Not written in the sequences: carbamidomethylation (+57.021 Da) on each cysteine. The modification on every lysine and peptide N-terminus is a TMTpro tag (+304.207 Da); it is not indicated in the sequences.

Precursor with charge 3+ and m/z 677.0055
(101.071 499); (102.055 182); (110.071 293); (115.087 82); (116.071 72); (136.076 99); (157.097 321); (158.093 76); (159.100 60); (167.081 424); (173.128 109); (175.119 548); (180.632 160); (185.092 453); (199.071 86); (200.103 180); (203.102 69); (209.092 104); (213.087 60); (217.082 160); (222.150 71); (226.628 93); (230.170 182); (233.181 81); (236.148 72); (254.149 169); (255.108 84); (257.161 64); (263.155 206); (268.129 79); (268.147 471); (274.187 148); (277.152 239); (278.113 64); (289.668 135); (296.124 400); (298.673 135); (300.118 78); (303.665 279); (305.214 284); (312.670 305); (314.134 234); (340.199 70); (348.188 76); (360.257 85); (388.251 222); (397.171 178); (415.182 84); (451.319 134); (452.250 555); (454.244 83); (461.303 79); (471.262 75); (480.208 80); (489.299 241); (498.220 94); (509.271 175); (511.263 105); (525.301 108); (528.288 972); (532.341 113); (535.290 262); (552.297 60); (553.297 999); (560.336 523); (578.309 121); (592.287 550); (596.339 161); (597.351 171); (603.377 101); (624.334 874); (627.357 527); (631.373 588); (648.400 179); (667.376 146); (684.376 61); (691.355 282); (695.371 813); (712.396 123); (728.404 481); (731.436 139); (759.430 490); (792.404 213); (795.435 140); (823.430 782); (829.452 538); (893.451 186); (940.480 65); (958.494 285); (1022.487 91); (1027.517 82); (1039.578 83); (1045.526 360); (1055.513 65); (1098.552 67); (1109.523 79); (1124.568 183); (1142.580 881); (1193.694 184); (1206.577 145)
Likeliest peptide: M[+15.9949]TAAQPSETTVGNM[+15.9949]VR (near certain, 99%)
Modifications: oxidation on M1 and oxidation on M14
Formula: C76[13C]7H142N22[15N]2O30S2
Intensity explained: 63%
Backbone bonds with an ion: 13 of 15
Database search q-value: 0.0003
Protein match: Translation initiation factor eIF2B subunit beta (EIF2B2, P49770)
Residues: 68-83
Organism: Homo sapiens
Order not shown by the fragments: G12-M14
Peak annotations: 101.071: imm. Q; 102.055: imm. E; 158.093: y1-NH3; 175.119: y1; 257.161: y2-NH3; 274.187: y2; 296.124: internal PSE-H2O; 305.214: cleaved tag; 314.134: internal PSE; 415.182: internal PSET; 452.250: b1; 489.299: b2-CH4SO; 525.301: a2; 528.288: y5-CH4SO; 535.290: b2-H2O; 553.297: b2; 560.336: b3-CH4SO; 592.287: y5; 596.339: a3; 624.334: b3; 627.357: y6-CH4SO; 631.373: b4-CH4SO; 667.376: a4; 691.355: y6; 695.371: b4; 728.404: y7-CH4SO; 759.430: b5-CH4SO; 792.404: y7; 795.435: a5; 823.430: b5; 829.452: y8-CH4SO; 893.451: y8; 958.494: y9-CH4SO; 1022.487: y9; 1045.526: y10-CH4SO; 1109.523: y10; 1142.580: y11-CH4SO; 1206.577: y11

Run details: Sampled organism(s): Homo sapiens. Time-resolved IMPRINTS-CETSA was used to profile changes in protein thermal stability and abundance in HEK293 cells treated with urolithin. Cells from three biological replicates treated with DMSO or urolithin for 30 min, 2 h, 6 h and 12 h were heated and multiplexed with TMT16 labels, and each multiplex was fractionated before LC-MS. The digesting enzyme was trypsin. Precursors were fragmented using HCD; instrument: Q Exactive.